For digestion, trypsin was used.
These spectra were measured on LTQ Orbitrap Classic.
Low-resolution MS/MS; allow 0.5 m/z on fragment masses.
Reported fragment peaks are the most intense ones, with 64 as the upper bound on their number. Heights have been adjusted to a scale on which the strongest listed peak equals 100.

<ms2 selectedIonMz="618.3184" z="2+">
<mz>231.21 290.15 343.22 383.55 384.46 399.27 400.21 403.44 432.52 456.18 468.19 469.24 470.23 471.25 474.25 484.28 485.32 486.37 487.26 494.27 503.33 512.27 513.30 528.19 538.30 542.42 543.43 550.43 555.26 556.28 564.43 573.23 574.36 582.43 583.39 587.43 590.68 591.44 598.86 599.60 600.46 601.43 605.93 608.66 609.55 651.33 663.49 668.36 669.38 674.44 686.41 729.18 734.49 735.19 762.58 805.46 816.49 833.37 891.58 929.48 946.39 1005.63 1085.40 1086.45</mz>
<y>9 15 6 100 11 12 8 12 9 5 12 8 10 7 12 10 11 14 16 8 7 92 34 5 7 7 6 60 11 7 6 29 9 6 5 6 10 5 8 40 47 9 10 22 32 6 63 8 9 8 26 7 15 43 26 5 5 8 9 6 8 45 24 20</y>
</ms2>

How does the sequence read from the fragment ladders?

Precursor record: m/z 618.3184 | charge 2+ | neutral mass 1234.622 Da.

y series, C-terminal residue first, counted from water plus a proton (19.018):
y2 290.15: +271.13 = a gap, perhaps D + R
y3 403.44: +113.29 = L/I
y4 550.43: +146.99 = F
y5 663.49: +113.06 = L/I
y6 762.58: +99.09 = V
y7 891.58: +129.00 = E
y8 1005.63: +114.05 = N
From the end of the y ladder to the whole peptide (MH+): 230.00 = a gap, perhaps D + D, or E + T, or M + V

Start at 1.007 (a proton) and follow the b series from the N-terminus:
b2 231.21: +230.20 = a gap, perhaps D + D, or E + T, or M + V
b4 474.25: +243.04 = a gap, perhaps D + K/Q, or E + N, or G + W, or R + S
b5 573.23: +98.98 = V
b6 686.41: +113.18 = L/I
b7 833.37: +146.96 = F
Going from the last b ion to the whole peptide (MH+ minus water): 384.25 = a gap of unknown composition

These singly charged ions give only part of the sequence: <230.20>NEVLFL<271.13>. Mass does not tell L from I, so L stands for either.

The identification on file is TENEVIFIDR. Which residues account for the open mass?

Gap 230.20 -> TE (230.090)
Gap 271.13 -> DR (271.128)
Its calculated mass is 1234.619 Da, and the precursor gives 1234.622.

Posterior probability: 0.99
What each peak is: 663.49 -> y5; 550.43 -> y4; 1005.63 -> y8; 609.55 -> precursor-H2O++; 573.23 -> b5; 762.58 -> y6; 686.41 -> b6; 290.15 -> y2; 403.44 -> y3; 474.25 -> b4; 555.26 -> b5-H2O; 574.36 -> b5 13C; 891.58 -> y7; 231.21 -> b2; 669.38 -> b6-NH3; 833.37 -> b7; 668.36 -> b6-H2O; 503.33 -> y8++; 929.48 -> b8-NH3; 805.46 -> a7; 456.18 -> b4-H2O; 816.49 -> b7-NH3